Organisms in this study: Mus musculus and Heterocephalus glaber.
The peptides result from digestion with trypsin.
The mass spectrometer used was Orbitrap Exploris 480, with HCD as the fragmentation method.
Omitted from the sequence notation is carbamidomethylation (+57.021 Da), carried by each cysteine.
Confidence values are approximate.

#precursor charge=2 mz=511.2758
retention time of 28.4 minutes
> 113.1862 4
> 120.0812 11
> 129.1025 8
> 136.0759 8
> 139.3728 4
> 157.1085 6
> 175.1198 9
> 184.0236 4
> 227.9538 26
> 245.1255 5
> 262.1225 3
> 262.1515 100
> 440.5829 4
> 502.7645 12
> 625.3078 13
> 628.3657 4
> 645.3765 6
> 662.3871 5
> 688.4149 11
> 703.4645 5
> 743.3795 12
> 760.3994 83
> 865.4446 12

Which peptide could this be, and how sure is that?
* RFQ(+0.98)LVDSR (90%)

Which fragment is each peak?
262.15 y2 | 760.40 b6 | 743.38 b6-NH3 | 502.76 parent-NH3^2+ | 865.44 y7 | 120.08 immonium F | 175.12 y1 | 645.38 b5 | 157.11 y1-H2O | 245.13 y2-NH3

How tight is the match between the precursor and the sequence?
Referenced to the computed m/z of 511.2749, the error is +1.8 ppm.